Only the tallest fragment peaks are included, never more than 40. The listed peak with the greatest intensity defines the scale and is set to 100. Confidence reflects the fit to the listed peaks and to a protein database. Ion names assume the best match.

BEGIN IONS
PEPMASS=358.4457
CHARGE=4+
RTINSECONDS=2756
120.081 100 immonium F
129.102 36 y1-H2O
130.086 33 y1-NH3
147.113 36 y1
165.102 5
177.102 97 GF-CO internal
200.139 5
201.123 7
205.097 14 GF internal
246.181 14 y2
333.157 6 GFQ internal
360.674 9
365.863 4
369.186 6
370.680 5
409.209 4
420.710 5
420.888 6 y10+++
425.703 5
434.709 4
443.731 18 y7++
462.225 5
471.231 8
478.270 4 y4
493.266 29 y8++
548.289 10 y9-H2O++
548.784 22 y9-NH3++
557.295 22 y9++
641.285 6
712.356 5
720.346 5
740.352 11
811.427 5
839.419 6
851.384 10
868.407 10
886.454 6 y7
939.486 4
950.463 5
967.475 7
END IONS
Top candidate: IGFQVHRDTMVK (99%)
Modified residues: none; Monoisotopic mass: 1429.7500 Da; Error: +2.6 ppm; Bond coverage: 7 of 11; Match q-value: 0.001; Protein's organism: Trichoplusia ni; Neutral mass: 1429.754 Da; Order not shown by the fragments: I1-G2, H6-D8, T9-M10

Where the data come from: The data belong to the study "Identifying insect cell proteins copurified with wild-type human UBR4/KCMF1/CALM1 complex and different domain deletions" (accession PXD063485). Material from Trichoplusia ni was analysed. Sample conditions: strain: High Five cells; material: purified recombinant human UBR4/KCMF1/CALM1 complex with copurified insect proteins; extract: HisTrap affinity and size-exclusion purification. Protein cleavage by trypsin. Fragment spectra were generated by HCD and measured on Orbitrap Exploris 480.